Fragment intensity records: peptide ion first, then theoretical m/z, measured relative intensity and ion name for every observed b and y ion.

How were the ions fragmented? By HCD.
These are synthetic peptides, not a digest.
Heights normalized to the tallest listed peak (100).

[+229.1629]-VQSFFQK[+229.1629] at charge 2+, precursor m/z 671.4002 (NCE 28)
* mz[329.239]=100 b1
* mz[376.276]=44 y1
* mz[457.297]=48 b2
* mz[504.334]=23 y2
* mz[507.285]=2 y6(2+)
* mz[544.329]=20 b3
* mz[651.403]=30 y3
* mz[691.398]=22 b4
* mz[798.471]=14 y4
* mz[838.466]=11 b5
* mz[885.503]=22 y5
* mz[966.525]=11 b6
* mz[1013.562]=37 y6

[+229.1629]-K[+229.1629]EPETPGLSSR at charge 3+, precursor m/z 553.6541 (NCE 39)
* mz[175.119]=36 y1
* mz[262.151]=5 y2
* mz[294.218]=19 b1(2+)
* mz[308.674]=12 y6(2+)
* mz[349.183]=5 y3
* mz[358.739]=100 b2(2+)
* mz[359.198]=1 y7(2+)
* mz[407.265]=7 b3(2+)
* mz[462.267]=2 y4
* mz[471.787]=59 b4(2+)
* mz[519.289]=12 y5
* mz[522.310]=41 b5(2+)
* mz[570.837]=2 b6(2+)
* mz[587.428]=6 b1
* mz[599.348]=54 b7(2+)
* mz[616.341]=43 y6
* mz[655.890]=20 b8(2+)
* mz[699.406]=11 b9(2+)
* mz[716.471]=6 b2
* mz[717.389]=18 y7
* mz[742.922]=12 b10(2+)
* mz[846.432]=3 y8
* mz[942.566]=2 b4
* mz[943.484]=32 y9
* mz[1043.614]=3 b5
* mz[1072.527]=4 y10

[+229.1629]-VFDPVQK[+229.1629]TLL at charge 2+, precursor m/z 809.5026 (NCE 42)
* mz[329.239]=47 b1
* mz[476.307]=17 b2
* mz[591.334]=100 b3
* mz[636.889]=7 b7(2+)
* mz[687.413]=5 b8(2+)
* mz[688.387]=7 b4
* mz[703.492]=10 y4
* mz[743.955]=2 b9(2+)
* mz[787.455]=8 b5
* mz[831.550]=10 y5
* mz[915.514]=5 b6
* mz[930.619]=2 y6
* mz[1027.671]=23 y7
* mz[1142.698]=2 y8
* mz[1289.767]=2 y9

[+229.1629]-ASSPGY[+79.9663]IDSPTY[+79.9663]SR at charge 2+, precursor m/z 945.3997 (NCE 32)
* mz[175.119]=13 y1
* mz[262.151]=9 y2
* mz[301.207]=27 b1
* mz[388.239]=24 b2
* mz[475.271]=56 b3
* mz[505.181]=5 y3
* mz[572.324]=3 b4
* mz[606.228]=2 y4
* mz[629.346]=5 b5
* mz[703.281]=22 y5
* mz[708.268]=3 y11(2+)
* mz[790.313]=100 y6
* mz[872.375]=12 b6
* mz[985.459]=7 b7
* mz[1018.424]=6 y8
* mz[1100.486]=54 b8
* mz[1187.518]=8 b9
* mz[1261.454]=1 y9
* mz[1318.475]=7 y10
* mz[1415.528]=13 y11
* mz[1502.560]=3 y12
* mz[1589.592]=4 y13
* mz[1715.680]=2 b13

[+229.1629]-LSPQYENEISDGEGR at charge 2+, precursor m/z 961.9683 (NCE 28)
* mz[175.119]=12 y1
* mz[232.140]=27 y2
* mz[343.254]=45 b1
* mz[361.183]=1 y3
* mz[418.204]=100 y4
* mz[430.286]=52 b2
* mz[533.231]=4 y5
* mz[620.263]=9 y6
* mz[655.398]=14 b4
* mz[733.348]=15 y7
* mz[747.329]=3 y13(2+)
* mz[790.845]=2 y14(2+)
* mz[818.461]=10 b5
* mz[862.390]=5 y8
* mz[947.504]=16 b6
* mz[976.433]=15 y9
* mz[1061.547]=7 b7
* mz[1105.476]=9 y10
* mz[1190.589]=18 b8
* mz[1268.539]=12 y11
* mz[1303.673]=7 b9
* mz[1390.705]=3 b10
* mz[1396.598]=4 y12
* mz[1493.650]=40 y13
* mz[1505.732]=24 b11
* mz[1580.682]=27 y14
* mz[1691.796]=4 b13
* mz[1748.818]=6 b14

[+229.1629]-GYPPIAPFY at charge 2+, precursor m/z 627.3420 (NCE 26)
* mz[182.081]=3 y1
* mz[329.150]=9 y2
* mz[426.202]=42 y3
* mz[450.255]=13 b2
* mz[497.239]=7 y4
* mz[547.308]=4 b3
* mz[757.445]=28 b5
* mz[828.482]=100 b6
* mz[1072.603]=2 b8

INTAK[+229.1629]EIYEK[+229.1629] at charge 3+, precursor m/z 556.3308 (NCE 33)
* mz[228.134]=18 b2
* mz[329.182]=6 b3
* mz[376.276]=34 y1
* mz[443.763]=7 b6(2+)
* mz[505.318]=34 y2
* mz[634.387]=17 y6(2+)
* mz[668.382]=100 y3
* mz[669.905]=21 y7(2+)
* mz[720.429]=33 y8(2+)
* mz[777.451]=16 y9(2+)
* mz[781.466]=14 y4
* mz[886.520]=7 b6
* mz[910.508]=10 y5

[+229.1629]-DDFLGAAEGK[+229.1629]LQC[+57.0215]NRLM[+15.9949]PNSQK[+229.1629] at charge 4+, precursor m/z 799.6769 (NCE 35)
* mz[345.197]=38 b1
* mz[376.276]=38 y1
* mz[401.735]=12 y5(2+)
* mz[460.224]=75 b2
* mz[504.334]=12 y2
* mz[591.366]=19 y3
* mz[607.292]=25 b3
* mz[705.409]=12 y4
* mz[712.042]=19 b15(3+)
* mz[716.731]=19 y14(3+)
* mz[720.377]=19 b4
* mz[731.901]=31 b10(2+)
* mz[749.737]=6 b16(3+)
* mz[777.398]=31 b5
* mz[783.424]=100 y16(3+)
* mz[788.443]=19 b11(2+)
* mz[798.749]=6 b17(3+)
* mz[802.462]=50 y5
* mz[810.911]=6 y11(2+)
* mz[826.110]=6 y18(3+)
* mz[848.435]=25 b6
* mz[852.472]=19 b12(2+)
* mz[912.828]=6 y20(3+)
* mz[919.472]=19 b7
* mz[989.509]=12 b14(2+)
* mz[1048.515]=12 b8
* mz[1410.712]=6 b21(2+)

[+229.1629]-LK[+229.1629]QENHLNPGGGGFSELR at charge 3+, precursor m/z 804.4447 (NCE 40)
* mz[175.119]=35 y1
* mz[288.203]=37 y2
* mz[343.254]=10 b1
* mz[350.760]=4 b2(2+)
* mz[414.789]=5 b3(2+)
* mz[417.246]=2 y3
* mz[479.310]=23 b4(2+)
* mz[488.746]=2 y10(2+)
* mz[504.278]=4 y4
* mz[536.332]=65 b5(2+)
* mz[604.861]=71 b6(2+)
* mz[651.346]=2 y5
* mz[661.403]=13 b7(2+)
* mz[700.512]=8 b2
* mz[708.367]=5 y6
* mz[718.425]=26 b8(2+)
* mz[765.389]=6 y7
* mz[795.462]=2 b10(2+)
* mz[822.410]=13 y8
* mz[828.571]=7 b3
* mz[879.432]=23 y9
* mz[957.613]=9 b4
* mz[976.485]=100 y10
* mz[1071.656]=35 b5
* mz[1090.528]=46 y11
* mz[1119.108]=3 b17(2+)
* mz[1203.612]=19 y12
* mz[1208.715]=6 b6
* mz[1340.671]=4 y13
* mz[1435.842]=2 b8
* mz[1454.714]=3 y14

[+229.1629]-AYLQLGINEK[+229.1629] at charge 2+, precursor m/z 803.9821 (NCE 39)
* mz[301.207]=87 b1
* mz[376.276]=98 y1
* mz[464.271]=100 b2
* mz[505.318]=19 y2
* mz[577.355]=64 b3
* mz[619.361]=62 y3
* mz[705.413]=98 b4
* mz[732.445]=15 y4
* mz[789.467]=68 y5
* mz[818.497]=34 b5
* mz[875.519]=45 b6
* mz[902.551]=43 y6
* mz[988.603]=15 b7
* mz[1030.609]=26 y7
* mz[1102.646]=9 b8
* mz[1143.693]=15 y8
* mz[1231.688]=11 b9
* mz[1306.757]=15 y9

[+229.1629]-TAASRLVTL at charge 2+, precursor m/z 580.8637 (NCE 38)
* mz[132.102]=14 y1
* mz[233.150]=68 y2
* mz[331.218]=51 b1
* mz[332.218]=8 y3
* mz[344.721]=11 y6(2+)
* mz[358.716]=100 b5(2+)
* mz[402.255]=27 b2
* mz[415.258]=19 b6(2+)
* mz[415.758]=8 y8(2+)
* mz[464.793]=43 b7(2+)
* mz[473.292]=65 b3
* mz[515.316]=57 b8(2+)
* mz[560.324]=30 b4
* mz[688.435]=14 y6
* mz[759.472]=21 y7
* mz[830.509]=57 y8